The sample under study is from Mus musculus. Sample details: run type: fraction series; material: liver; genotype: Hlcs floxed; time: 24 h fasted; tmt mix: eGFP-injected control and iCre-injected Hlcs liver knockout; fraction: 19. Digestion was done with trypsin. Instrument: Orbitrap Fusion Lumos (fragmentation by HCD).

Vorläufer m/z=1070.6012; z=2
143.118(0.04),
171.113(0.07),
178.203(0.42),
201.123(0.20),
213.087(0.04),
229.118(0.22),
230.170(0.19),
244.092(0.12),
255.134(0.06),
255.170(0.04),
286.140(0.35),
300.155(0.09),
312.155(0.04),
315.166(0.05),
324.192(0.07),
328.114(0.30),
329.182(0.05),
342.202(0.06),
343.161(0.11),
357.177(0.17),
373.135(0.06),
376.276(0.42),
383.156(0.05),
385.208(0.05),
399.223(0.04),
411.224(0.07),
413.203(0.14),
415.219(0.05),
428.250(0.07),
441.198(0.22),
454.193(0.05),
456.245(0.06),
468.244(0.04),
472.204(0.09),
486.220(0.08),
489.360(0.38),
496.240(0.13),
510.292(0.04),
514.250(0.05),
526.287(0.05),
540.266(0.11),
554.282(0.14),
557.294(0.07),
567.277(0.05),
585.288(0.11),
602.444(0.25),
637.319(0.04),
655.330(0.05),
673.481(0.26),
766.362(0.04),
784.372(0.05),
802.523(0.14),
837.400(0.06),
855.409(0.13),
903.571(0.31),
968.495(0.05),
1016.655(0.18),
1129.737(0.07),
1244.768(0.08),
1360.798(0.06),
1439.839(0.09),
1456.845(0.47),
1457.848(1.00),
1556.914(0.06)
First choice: EVLGDAVPDDILTEAILK[TMT6plex] (0.99)
Mods: a TMT 6/10/11-plex tag on K18
Molecular formula: C93[13C]4H163N20[15N]O32
Theoretical neutral mass: 2139.1878 Da
Intensity explained: 63%
Bonds covered: 15 of 17
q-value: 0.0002
Protein's organism: Mus musculus
Precursor neutral mass: 2139.188 Da
Order not shown by the fragments: E1-V2, P8-D9
Peak identities:
y11 1456.85
y1 376.28
y2 489.36
int. LGD 286.14
y6 903.57
int. PDD 328.11
y4 673.48
y3 602.44
b2 229.12
int. PDDI 441.20
a2 201.12
cleaved tag 230.17
y7 1016.66
int. LGDA 357.18
y5 802.52
int. PDDIL 554.28
b5-H2O 496.24
int. GDA 244.09
int. GDAV 343.16
b6 585.29
y9 1244.77
y8 1129.74
b3-H2O 324.19
a6 557.29
int. LG 171.11
b3 342.20
b6-H2O 567.28
int. LTEA 415.22
b5 514.25
int. PDDILT 655.33
int. VLGD 385.21
int. VPD 312.16
b4 399.22
int. LG-CO 143.12
int. PD 213.09